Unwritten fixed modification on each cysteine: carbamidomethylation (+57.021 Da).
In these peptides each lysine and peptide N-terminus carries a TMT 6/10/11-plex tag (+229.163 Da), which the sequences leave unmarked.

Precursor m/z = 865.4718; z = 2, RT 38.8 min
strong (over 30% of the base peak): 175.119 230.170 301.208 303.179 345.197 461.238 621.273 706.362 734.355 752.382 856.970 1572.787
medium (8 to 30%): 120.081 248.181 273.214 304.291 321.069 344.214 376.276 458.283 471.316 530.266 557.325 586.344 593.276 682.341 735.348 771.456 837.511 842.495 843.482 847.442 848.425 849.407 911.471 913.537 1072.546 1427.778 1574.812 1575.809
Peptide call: DIQQTEQLIEQR (confidence 0.99)
PTMs: only the fixed ones
Formula: C70[13C]4H125N20[15N]O26
Mass error: +4.7 ppm
Matched intensity: 26%
Bonds covered: 6 of 11
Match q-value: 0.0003
From protein: Spectrin repeat containing nuclear envelope protein 1 (Syne1, A0ABK0LEP2)
Species: Rattus norvegicus
Order not shown by the fragments: Q4-Q7, L8-E10
Labelled peaks: 175.119 [y1]; 230.170 [cleaved tag]; 303.179 [y2]; 345.197 [b1]; 458.283 [b2]; 586.344 [b3]; 856.970 [p-NH3^2+]; 1072.546 [b7]; 1427.778 [b10]

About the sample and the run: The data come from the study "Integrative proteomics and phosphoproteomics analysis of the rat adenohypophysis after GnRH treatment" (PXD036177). Organism: Rattus norvegicus. Experimental condition: material: adenohypophysis; multiplexed conditions: negative control and GnRH (gonadorelin) treated. Digestion protease: trypsin. Spectra were acquired by HCD fragmentation; the instrument was Q Exactive HF.